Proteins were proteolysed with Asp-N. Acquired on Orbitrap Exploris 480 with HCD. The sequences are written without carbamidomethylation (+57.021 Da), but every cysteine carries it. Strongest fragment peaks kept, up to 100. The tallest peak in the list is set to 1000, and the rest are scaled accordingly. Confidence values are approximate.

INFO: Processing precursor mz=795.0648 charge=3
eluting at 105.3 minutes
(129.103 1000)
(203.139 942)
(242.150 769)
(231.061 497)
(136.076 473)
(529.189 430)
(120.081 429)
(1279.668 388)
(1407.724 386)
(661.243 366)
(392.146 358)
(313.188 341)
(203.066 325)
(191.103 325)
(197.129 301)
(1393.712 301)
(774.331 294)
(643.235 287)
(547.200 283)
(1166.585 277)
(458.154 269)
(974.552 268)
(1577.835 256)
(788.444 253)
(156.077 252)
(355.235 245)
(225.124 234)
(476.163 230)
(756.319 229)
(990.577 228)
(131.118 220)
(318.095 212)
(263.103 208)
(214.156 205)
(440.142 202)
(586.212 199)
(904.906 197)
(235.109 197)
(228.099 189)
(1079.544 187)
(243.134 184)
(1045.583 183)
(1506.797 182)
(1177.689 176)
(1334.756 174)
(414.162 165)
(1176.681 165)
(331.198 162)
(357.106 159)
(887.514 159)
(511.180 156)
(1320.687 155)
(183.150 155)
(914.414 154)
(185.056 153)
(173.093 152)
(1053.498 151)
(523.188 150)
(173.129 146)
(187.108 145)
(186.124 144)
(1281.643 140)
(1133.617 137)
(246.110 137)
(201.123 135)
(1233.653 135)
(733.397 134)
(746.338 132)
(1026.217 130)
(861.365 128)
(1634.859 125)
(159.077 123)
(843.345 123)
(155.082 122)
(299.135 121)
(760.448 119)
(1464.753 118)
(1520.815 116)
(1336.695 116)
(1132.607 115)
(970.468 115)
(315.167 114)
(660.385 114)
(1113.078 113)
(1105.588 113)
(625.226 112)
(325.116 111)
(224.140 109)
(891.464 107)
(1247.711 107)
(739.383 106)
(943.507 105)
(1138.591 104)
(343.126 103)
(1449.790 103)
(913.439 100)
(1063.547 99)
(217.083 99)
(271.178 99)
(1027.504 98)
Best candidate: DDSGTAGGISSTSASVNRYILQLA
Match confidence: 99%
Formula: C99H163N29O39; Calculated mass: 2382.1663 Da; Intensity explained: 37%; Backbone bonds with an ion: 14 of 23; Observed mass: 2382.173 Da; Cleavage: one end was not made by the enzyme
Matched peaks:
ion	m/z
y2	203.139
b2	231.061
imm. Y	136.076
b6-H2O	529.189
b8	661.243
y3-H2O	313.188
a2	203.066
b9	774.331
b8-H2O	643.235
b6	547.200
b5-H2O	458.154
int ILQ	355.235
b5	476.163
b9-H2O	756.319
y8	990.577
b3	318.095
b7-H2O	586.212
b19-H2O^2	904.906
int SGT-H2O	228.099
y10 iso1	1177.689
y12	1334.756
y10	1176.681
y3	331.198
b4-H2O	357.106
int SGT	246.110
a9	746.338
b10	861.365
b10-H2O	843.345
b20^2	970.468
int GGIS	315.167
y11	1247.711